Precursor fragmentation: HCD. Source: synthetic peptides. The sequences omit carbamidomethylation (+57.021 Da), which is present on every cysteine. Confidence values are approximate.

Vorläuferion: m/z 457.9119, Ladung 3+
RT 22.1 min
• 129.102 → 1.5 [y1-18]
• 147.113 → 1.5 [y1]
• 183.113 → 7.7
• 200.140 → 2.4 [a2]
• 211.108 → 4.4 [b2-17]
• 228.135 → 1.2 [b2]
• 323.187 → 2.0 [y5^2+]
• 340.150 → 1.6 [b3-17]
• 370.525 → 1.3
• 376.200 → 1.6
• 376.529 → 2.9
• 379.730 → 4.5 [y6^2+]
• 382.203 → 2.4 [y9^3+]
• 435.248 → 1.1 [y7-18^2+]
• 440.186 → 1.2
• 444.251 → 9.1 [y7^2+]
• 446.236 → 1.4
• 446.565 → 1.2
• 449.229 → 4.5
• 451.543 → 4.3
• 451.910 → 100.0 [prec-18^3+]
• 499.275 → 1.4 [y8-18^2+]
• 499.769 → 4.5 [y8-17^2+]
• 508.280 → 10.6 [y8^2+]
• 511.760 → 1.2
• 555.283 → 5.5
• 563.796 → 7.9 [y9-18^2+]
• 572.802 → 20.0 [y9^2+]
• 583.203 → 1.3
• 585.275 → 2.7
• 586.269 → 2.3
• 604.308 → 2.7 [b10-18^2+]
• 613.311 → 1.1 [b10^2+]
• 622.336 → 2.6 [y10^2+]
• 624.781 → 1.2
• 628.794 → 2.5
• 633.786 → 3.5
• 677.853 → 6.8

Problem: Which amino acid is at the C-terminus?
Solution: Lysine, i.e. K.

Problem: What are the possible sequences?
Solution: QVEQELQRVDK, probability 99%